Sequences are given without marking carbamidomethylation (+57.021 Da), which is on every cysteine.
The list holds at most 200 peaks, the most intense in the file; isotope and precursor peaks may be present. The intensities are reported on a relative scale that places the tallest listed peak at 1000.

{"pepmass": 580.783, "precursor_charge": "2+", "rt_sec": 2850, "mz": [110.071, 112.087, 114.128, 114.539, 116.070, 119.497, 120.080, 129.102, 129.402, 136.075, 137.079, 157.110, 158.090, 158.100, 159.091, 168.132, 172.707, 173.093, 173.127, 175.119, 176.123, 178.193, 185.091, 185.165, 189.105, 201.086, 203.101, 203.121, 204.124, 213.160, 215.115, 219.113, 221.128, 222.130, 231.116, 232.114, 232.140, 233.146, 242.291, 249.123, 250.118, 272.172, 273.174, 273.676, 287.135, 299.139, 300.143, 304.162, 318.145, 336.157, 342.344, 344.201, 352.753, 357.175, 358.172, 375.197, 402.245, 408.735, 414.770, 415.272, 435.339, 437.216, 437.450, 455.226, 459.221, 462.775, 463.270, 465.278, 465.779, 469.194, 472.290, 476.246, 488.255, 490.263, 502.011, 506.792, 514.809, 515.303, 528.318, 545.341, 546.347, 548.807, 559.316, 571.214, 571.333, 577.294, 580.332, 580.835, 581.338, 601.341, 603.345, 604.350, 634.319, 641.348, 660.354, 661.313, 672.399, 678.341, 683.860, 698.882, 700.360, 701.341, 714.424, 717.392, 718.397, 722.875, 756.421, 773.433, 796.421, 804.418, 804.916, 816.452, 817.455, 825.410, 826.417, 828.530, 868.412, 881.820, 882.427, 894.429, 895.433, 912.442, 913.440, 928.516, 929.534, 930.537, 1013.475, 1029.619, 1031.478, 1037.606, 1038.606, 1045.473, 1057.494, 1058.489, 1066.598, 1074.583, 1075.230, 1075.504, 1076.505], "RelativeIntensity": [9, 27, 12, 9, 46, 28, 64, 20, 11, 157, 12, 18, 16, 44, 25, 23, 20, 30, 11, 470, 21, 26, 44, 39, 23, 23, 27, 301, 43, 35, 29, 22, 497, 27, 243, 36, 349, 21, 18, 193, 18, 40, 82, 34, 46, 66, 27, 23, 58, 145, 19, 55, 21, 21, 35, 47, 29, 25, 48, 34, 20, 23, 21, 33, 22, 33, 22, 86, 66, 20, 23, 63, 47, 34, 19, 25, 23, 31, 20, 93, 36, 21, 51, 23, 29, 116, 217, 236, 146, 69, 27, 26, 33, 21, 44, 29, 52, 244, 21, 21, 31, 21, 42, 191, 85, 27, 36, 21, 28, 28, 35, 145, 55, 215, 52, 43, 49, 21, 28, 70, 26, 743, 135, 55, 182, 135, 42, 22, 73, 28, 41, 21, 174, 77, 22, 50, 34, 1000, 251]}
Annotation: 175.119 y1, 304.162 y2, 375.197 y3, 476.246 y4, 577.294 y5, 678.341 y6, 825.410 y7, 912.442 y8, 1075.504 y9, 249.123 b2, 336.157 b3, 158.090 y1-NH3, 287.135 y2-NH3, 358.172 y3-NH3, 459.221 y4-NH3, 661.313 y6-NH3, 894.429 y8-H2O, 1057.494 y9-H2O, 231.116 b2-H2O, 318.145 b3-H2O, 221.128 a2, 173.093 TA internal, 185.091 TT-H2O internal, 201.086 AE internal, 203.101 TT internal, 112.087 R-NH3 immonium, 120.080 F immonium, 136.075 Y immonium, 137.079 Y immonium 13C, 176.123 y1 13C, 222.130 a2 13C, 826.417 y7 13C, 895.433 y8-H2O 13C, 913.440 y8 13C, 1058.489 y9-H2O 13C, 1076.505 y9 13C
Ranked matches:
* [Dimethyl]-GYSFTTTAER: 90%
Neutral mass: 1159.551 Da

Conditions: The sample comes from Mus musculus. Conditions of this sample: strain: C57BL/6; material: primary cortical neurons (embryonic, 7 days in vitro); medium: neurobasal medium with B27; extract: N-terminal peptide enrichment (TAILS); fraction: fraction 2. Digestion was done with trypsin. Mass spectrometer: LTQ Orbitrap. Fragmentation method: HCD.